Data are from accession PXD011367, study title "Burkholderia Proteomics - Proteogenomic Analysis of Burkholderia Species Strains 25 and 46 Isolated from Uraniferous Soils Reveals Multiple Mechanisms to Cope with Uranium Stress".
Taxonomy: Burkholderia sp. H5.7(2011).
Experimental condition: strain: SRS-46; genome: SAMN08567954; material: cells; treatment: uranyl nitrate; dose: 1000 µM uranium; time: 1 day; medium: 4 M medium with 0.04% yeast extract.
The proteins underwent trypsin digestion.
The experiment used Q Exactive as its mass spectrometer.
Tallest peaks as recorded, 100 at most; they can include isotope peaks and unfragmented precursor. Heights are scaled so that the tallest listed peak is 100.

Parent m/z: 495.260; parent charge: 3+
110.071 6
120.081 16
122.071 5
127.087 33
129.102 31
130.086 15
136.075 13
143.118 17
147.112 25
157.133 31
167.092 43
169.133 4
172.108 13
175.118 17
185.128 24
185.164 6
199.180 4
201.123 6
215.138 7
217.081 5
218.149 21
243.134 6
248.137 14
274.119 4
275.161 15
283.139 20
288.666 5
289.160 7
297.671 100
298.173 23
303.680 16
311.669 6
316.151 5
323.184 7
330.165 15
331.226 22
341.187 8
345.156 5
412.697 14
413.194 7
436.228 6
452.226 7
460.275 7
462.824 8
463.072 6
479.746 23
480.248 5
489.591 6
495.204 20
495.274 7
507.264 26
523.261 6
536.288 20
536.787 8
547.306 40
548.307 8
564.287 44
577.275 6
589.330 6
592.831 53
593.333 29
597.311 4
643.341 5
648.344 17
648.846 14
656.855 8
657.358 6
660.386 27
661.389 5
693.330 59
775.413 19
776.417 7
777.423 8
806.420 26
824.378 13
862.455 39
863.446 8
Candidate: H[Carbamidomethyl]KEAVSDLSELAK (low, 50%); [Carbamidomethyl]-HKEAVSDLSELAK (very low, 10%); HK[Carbamidomethyl]EAVSDLSELAK (very low, 10%)
The doubt is over which residue is modified.
Observed mass: 1482.758 Da
Assignments, taking the likeliest candidate: y1 147.112, y2 218.149, y4 460.275, y5 547.306, y6 660.386, y7 775.413, y8 862.455, b2 323.184, b3 452.226, b4 523.261, b5 2+ 311.669, b7 824.378, b7 2+ 412.697, b10 2+ 577.275, y1-H2O 129.102, y1-NH3 130.086, y2-NH3 201.123, a1 167.092, prec-NH3 3+ 489.591, int SDL 316.151, int LSE 330.165, immonium H 110.071, y5 13C 548.307, y6 13C 661.389, y7 13C 776.417